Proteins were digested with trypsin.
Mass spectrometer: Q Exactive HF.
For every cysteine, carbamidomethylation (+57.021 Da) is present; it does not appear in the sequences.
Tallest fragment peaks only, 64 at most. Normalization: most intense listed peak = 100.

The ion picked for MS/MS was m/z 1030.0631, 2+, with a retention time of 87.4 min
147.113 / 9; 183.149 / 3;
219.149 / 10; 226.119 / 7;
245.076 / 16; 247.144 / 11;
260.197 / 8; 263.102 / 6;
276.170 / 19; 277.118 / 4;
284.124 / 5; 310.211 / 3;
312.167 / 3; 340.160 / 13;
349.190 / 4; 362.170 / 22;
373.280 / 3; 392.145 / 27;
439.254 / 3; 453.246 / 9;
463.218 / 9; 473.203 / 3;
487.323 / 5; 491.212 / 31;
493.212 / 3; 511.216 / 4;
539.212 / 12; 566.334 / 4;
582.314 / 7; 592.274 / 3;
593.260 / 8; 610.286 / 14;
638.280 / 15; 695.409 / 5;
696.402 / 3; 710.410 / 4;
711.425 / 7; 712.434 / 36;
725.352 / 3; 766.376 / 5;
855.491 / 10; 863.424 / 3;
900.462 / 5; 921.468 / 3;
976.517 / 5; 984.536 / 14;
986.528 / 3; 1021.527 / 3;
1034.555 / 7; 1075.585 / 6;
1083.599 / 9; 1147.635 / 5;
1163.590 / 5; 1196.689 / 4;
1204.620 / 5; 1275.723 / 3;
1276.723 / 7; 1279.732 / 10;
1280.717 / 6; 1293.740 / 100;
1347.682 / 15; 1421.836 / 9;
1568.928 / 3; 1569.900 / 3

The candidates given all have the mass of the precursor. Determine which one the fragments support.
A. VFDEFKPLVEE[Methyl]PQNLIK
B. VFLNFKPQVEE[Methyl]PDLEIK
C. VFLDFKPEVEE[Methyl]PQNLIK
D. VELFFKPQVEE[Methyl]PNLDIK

A

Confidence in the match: very likely, 90%
Labelled peaks: {"147.113": "y_1", "260.197": "y_2", "373.280": "y_3", "487.323": "y_4", "712.434": "y_6", "855.491": "y_7", "984.536": "y_8", "1083.599": "y_9", "1196.689": "y_10", "1293.740": "y_11", "1421.836": "y_12", "711.425": "y_12++", "247.144": "b_2", "362.170": "b_3", "491.212": "b_4", "638.280": "b_5", "766.376": "b_6", "863.424": "b_7", "976.517": "b_8", "1075.585": "b_9", "1204.620": "b_10", "1347.682": "b_11", "900.462": "b_15++", "695.409": "y_6-NH3", "1275.723": "y_11-H2O", "1276.723": "y_11-NH3", "473.203": "b_4-H2O", "219.149": "a_2", "463.218": "a_4", "610.286": "a_5", "226.119": "internal-PQ", "245.076": "internal-DE", "263.102": "internal-FD", "276.170": "internal-FK", "277.118": "internal-EF", "310.211": "internal-PLV", "340.160": "internal-PQN", "392.145": "internal-FDE", "439.254": "internal-PLVE", "453.246": "internal-PQNL", "539.212": "internal-FDEF", "582.314": "internal-PLVEE[Methyl]"}